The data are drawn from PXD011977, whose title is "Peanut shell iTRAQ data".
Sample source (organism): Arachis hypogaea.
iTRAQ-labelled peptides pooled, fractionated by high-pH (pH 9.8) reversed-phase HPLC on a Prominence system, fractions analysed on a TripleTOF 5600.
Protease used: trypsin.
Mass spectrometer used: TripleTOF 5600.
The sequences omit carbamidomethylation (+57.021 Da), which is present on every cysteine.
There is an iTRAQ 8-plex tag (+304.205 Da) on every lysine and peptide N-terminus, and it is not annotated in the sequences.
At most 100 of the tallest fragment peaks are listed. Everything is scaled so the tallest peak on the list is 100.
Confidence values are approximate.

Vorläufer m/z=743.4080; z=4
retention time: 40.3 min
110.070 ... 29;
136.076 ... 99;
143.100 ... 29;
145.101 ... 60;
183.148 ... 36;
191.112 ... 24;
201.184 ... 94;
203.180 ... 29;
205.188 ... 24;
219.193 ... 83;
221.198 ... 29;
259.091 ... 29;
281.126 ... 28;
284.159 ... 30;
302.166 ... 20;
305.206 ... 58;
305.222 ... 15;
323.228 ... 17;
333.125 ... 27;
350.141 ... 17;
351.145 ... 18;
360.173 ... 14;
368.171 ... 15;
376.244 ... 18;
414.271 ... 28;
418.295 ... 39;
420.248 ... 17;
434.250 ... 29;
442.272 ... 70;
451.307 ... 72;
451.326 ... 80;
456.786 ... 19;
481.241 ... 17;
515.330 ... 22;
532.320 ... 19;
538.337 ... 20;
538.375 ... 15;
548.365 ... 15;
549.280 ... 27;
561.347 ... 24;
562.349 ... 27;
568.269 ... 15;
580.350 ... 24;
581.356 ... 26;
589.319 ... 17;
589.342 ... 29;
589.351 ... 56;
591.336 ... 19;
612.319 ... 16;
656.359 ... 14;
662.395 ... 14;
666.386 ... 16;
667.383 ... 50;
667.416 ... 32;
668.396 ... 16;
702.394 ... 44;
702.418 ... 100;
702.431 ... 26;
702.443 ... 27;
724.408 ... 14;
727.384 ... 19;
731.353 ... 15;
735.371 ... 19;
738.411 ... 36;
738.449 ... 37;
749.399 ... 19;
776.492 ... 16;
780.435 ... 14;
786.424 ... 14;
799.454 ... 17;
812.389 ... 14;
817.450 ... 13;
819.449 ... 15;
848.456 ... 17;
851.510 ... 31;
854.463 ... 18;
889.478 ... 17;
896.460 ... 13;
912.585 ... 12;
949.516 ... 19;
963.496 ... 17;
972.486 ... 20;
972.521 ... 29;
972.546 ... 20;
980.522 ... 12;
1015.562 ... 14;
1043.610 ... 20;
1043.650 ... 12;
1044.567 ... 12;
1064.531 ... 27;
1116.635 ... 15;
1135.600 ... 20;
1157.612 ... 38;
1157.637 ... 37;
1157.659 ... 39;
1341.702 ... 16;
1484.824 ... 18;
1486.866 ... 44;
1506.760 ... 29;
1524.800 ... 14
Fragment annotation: 451.326 is y1 +K; 580.350 is y2 +E; 667.383 is y3 +S; 851.510 is y5 +IA; 442.272 is b1 +H; 589.342 is b2 +F; 702.418 is b3 +L; 456.786 is b5^2+ +PI; 1043.610 is b6 +M; 1157.637 is b7 +N; 656.359 is b9^2+ +PG; 562.349 is y2-H2O; 1524.800 is b12-H2O; 819.449 is b13-H2O^2+; 414.271 is a1; 561.347 is a2; 110.070 is imm H; 136.076 is imm Y
Best match: HFLPIMNPGGSSISLTYIASEK 0.99
PTMs: only the fixed ones
Mass error: -3.9 ppm
Intensity explained: 26%
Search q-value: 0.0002
Residues whose order the peaks leave open: P4-I5, P8-G9, G10-Y17, I18-A19